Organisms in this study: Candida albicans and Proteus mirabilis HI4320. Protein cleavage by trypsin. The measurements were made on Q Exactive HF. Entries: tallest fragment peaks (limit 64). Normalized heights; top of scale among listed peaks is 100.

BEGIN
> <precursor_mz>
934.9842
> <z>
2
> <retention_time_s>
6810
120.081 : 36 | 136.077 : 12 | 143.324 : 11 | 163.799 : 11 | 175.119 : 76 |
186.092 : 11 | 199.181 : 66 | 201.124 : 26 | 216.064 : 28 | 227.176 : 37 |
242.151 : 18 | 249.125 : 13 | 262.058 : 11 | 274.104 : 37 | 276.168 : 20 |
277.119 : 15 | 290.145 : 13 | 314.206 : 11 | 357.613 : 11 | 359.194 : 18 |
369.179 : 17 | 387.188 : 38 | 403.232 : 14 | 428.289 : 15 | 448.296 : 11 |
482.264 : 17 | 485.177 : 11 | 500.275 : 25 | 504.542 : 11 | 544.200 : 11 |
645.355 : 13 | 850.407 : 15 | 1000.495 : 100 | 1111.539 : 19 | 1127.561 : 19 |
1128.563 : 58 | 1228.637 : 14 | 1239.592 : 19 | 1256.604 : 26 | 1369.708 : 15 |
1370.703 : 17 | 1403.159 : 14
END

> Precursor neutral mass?
1867.954 Da, from (m/z − 1.00728) × 2.

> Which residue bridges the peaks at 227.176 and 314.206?
gap=87.030; residue=serine (S); residue mass=87.032

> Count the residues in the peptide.
16 residues in total.

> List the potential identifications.
LISADIQQPEEEIIDR
Estimated confidence: 99%

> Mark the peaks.
y(1) at 175.119 | a(2) at 199.181 | int(IS) at 201.124 | b(2) at 227.176 | int(IQ) at 242.151 | int(SAD) at 274.104 | y(2) at 290.145 | b(3) at 314.206 | int(ISAD) at 387.188 | y(3) at 403.232 | b(5)-H2O at 482.264 | b(5) at 500.275 | y(5) at 645.355 | y(8) at 1000.495 | y(9)-NH3 at 1111.539 | y(9) at 1128.563 | y(10)-NH3 at 1239.592 | y(10) at 1256.604 | y(11) at 1369.708 | y(11) M+1 at 1370.703

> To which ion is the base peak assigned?
You are looking at y(8) at m/z 1000.495, which corresponds to the last 8 residues (PEEEIIDR), charge 1+.